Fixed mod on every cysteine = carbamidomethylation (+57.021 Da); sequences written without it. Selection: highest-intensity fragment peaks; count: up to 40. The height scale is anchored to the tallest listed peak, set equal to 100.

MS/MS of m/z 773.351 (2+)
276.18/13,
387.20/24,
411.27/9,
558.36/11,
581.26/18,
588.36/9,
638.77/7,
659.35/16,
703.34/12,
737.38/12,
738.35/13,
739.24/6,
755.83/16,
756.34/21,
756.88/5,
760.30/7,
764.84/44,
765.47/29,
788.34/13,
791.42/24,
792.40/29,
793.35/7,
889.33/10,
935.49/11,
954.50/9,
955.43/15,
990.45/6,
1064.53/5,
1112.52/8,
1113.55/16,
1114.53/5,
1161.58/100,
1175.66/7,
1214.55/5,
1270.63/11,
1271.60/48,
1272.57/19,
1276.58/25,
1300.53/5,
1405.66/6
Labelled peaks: b2 = 276.18, y6-H2O^2 = 387.20, b7-H2O = 737.38, b7-NH3 = 738.35, b7-NH3 13C = 739.24, p-H2O^2 = 764.84, y6 = 791.42, y7 = 954.50, y9 = 1112.52, y11 = 1270.63
Best hit: FQGTGTYPEWTMK (confidence 0.90)
Mods: none
Monoisotopic mass: 1544.6970 Da
Explained intensity: 25%
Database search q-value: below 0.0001
Protein match: Uncharacterized protein (AB1Y20_001583, A0AB34KC29)
Protein positions: 10-22
Species: Prymnesium parvum
Residues the ladder does not order: F1-Q2, G3-T4, G5-T6, P8-K13

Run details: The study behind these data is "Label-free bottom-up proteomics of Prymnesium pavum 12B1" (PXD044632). The origin of the sample is Prymnesium parvum. Conditions of this sample: strain: 12B1; material: lyophilized cell pellet; extract: tryptic peptides (urea/SDS lysate). Protein cleavage by trypsin. MS2 spectra: CID, acquired on Orbitrap Fusion. Expect fragment mass errors of up to 0.5 m/z.